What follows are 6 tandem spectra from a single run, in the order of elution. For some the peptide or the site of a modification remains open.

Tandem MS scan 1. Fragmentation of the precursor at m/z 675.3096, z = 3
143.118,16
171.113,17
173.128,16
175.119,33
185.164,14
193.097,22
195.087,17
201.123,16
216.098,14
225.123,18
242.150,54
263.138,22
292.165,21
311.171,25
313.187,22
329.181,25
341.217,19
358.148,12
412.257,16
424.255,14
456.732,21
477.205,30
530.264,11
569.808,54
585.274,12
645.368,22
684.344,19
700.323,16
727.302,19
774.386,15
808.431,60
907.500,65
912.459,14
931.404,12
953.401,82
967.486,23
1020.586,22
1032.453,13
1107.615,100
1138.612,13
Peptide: GHYLNVTANTPEEMYER
Probability correct: 0.90
Other possibilities: n/a
Mods: none
Elemental formula: C87H130N24O30S
Bonds covered: 7 of 16
Labelled peaks:
| m/z | ion |
|---|---|
| 175.119 | y1 |
| 727.302 | y5 |
| 953.401 | y7 |
| 477.205 | y7^2 |
| 195.087 | b2 |
| 358.148 | b3 |
| 585.274 | b5 |
| 684.344 | b6 |
Probable co-eluting peptide: LQSIVYTQLQR/2 at m/z 674.88, with b2 242.150, b3 329.181, y5 645.368, y6 808.431, y7 907.500, y8 1020.586, y9 1107.615

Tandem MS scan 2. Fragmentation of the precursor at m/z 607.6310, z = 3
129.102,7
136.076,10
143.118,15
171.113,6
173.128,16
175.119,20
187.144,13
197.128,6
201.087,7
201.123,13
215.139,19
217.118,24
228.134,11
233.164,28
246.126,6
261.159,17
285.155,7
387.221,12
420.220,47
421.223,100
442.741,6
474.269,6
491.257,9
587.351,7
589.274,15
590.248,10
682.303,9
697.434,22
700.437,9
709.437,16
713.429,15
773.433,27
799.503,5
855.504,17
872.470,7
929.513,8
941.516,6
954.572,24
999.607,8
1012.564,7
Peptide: ELDIAETEM(ox)PGLM(ox)ALR
Probability correct: 0.60
Other possibilities: n/a
Labelled peaks:
| m/z | ion |
|---|---|
| 175.119 | y1 |
| 773.433 | y7 |
| 387.221 | y7^2 |
| 709.437 | y7-CH4SO |
| 215.139 | a2 |

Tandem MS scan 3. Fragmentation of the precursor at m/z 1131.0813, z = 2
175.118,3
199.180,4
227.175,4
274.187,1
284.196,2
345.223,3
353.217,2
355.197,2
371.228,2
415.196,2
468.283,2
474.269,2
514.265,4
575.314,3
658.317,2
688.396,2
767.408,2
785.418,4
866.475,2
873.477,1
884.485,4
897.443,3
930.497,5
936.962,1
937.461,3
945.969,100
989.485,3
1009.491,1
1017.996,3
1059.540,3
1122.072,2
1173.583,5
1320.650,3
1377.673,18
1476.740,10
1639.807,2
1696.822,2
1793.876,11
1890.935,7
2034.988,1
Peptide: LIGSPPGYVGFNEGGQLTEAVR
Probability correct: 0.99
Other possibilities: n/a
Mods: none
Elemental formula: C101H157N27O32
Bonds covered: 19 of 21
Labelled peaks:
| m/z | ion |
|---|---|
| 175.118 | y1 |
| 274.187 | y2 |
| 345.223 | y3 |
| 474.269 | y4 |
| 575.314 | y5 |
| 688.396 | y6 |
| 873.477 | y8 |
| 930.497 | y9 |
| 1059.540 | y10 |
| 1173.583 | y11 |
| 1320.650 | y12 |
| 1377.673 | y13 |
| 1476.740 | y14 |
| 1639.807 | y15 |
| 1696.822 | y16 |
| 1793.876 | y17 |
| 897.443 | y17^2 |
| 1890.935 | y18 |
| 945.969 | y18^2 |
| 989.485 | y19^2 |
| 2034.988 | y20 |
| 1017.996 | y20^2 |
| 227.175 | b2 |
| 284.196 | b3 |
| 371.228 | b4 |
| 468.283 | b5 |
| 785.418 | b8 |
| 884.485 | b9 |
| 936.962 | y18-H2O^2 |
| 937.461 | y18-NH3^2 |
| 1009.491 | y20-NH3^2 |
| 353.217 | b4-H2O |
| 767.408 | b8-H2O |
| 866.475 | b9-H2O |
| 199.180 | a2 |
| 1122.072 | precursor-H2O^2 |
| 355.197 | internal IGSP |
| 415.196 | internal PPGY |
| 514.265 | internal PPGYV |

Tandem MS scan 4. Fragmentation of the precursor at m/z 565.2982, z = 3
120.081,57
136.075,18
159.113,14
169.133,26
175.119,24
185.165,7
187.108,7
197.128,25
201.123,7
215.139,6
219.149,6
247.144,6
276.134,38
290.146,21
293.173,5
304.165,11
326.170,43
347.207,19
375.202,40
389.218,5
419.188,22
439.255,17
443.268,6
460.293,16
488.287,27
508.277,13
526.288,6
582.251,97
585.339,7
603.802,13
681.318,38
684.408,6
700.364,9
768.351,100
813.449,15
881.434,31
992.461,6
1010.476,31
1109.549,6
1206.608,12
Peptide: AGFVIPVEISVYEDR
Probability correct: 0.99
Other possibilities: n/a
Mods: none
Elemental formula: C78H120N18O24
Bonds covered: 12 of 14
Labelled peaks:
| m/z | ion |
|---|---|
| 175.119 | y1 |
| 290.146 | y2 |
| 419.188 | y3 |
| 582.251 | y4 |
| 681.318 | y5 |
| 768.351 | y6 |
| 881.434 | y7 |
| 1010.476 | y8 |
| 1109.549 | y9 |
| 1206.608 | y10 |
| 603.802 | y10^2 |
| 276.134 | b3 |
| 375.202 | b4 |
| 488.287 | b5 |
| 585.339 | b6 |
| 684.408 | b7 |
| 813.449 | b8 |
| 992.461 | y8-H2O |
| 347.207 | a4 |
| 460.293 | a5 |
| 159.113 | internal SV-CO |
| 169.133 | internal PV-CO |
| 187.108 | internal SV |
| 197.128 | internal PV |
| 201.123 | internal IS |
| 219.149 | internal FV-CO |
| 247.144 | internal FV |
| 304.165 | internal GFV |
| 326.170 | internal PVE |
| 439.255 | internal IPVE |
| 526.288 | internal PVEIS |
| 120.081 | imm F |
| 136.075 | imm Y |

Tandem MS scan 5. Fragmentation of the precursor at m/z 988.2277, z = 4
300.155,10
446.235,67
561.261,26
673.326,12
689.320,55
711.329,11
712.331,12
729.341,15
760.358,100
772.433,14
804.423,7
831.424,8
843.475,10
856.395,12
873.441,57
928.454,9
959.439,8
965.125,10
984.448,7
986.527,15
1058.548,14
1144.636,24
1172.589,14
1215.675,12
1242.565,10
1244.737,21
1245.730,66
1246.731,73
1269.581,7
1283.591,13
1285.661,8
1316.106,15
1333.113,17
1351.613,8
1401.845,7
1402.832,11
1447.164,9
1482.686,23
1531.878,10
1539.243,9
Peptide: YVFTSESVTEGHPDKIC(cam)DQVSDAVLDALLAQDPSSR
Probability correct: 0.90
Other possibilities: n/a
Mods: carbamidomethylation on C17
Elemental formula: C169H265N45O62S
Bonds covered: 9 of 35
Labelled peaks:
| m/z | ion |
|---|---|
| 446.235 | y4 |
| 561.261 | y5 |
| 689.320 | y6 |
| 760.358 | y7 |
| 873.441 | y8 |
| 986.527 | y9 |
| 1172.589 | y11 |
| 1285.661 | y12 |
| 1333.113 | b24^2 |
| 1447.164 | b26^2 |
| 1482.686 | b27^2 |
| 300.155 | internal LDA |

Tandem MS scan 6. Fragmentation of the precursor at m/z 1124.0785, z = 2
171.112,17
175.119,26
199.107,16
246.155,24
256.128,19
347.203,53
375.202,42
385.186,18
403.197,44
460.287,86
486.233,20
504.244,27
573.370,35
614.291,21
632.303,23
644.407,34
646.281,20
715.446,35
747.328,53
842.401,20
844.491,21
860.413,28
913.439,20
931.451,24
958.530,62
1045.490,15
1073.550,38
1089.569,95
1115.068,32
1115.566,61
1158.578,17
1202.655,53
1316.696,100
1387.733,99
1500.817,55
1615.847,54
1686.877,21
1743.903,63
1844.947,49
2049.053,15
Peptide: TPGFTGADLANLMNEAAILTAR
Probability correct: 0.99
Other possibilities: n/a
Mods: none
Elemental formula: C97H159N27O32S
Bonds covered: 21 of 21
Labelled peaks:
| m/z | ion |
|---|---|
| 175.119 | y1 |
| 246.155 | y2 |
| 347.203 | y3 |
| 460.287 | y4 |
| 573.370 | y5 |
| 644.407 | y6 |
| 715.446 | y7 |
| 844.491 | y8 |
| 958.530 | y9 |
| 1089.569 | y10 |
| 1202.655 | y11 |
| 1316.696 | y12 |
| 1387.733 | y13 |
| 1500.817 | y14 |
| 1615.847 | y15 |
| 1686.877 | y16 |
| 1743.903 | y17 |
| 1844.947 | y18 |
| 2049.053 | y20 |
| 1073.550 | y21^2 |
| 199.107 | b2 |
| 256.128 | b3 |
| 403.197 | b4 |
| 504.244 | b5 |
| 632.303 | b7 |
| 747.328 | b8 |
| 860.413 | b9 |
| 931.451 | b10 |
| 1045.490 | b11 |
| 1158.578 | b12 |
| 385.186 | b4-H2O |
| 486.233 | b5-H2O |
| 614.291 | b7-H2O |
| 842.401 | b9-H2O |
| 913.439 | b10-H2O |
| 171.112 | a2 |
| 375.202 | a4 |
| 1115.068 | precursor-H2O^2 |
| 1115.566 | precursor-NH3^2 |

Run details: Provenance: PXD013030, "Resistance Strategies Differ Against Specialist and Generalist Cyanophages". Peptides were produced with trypsin as the protease. The mass spectrometer used was Q Exactive, with HCD as the fragmentation method.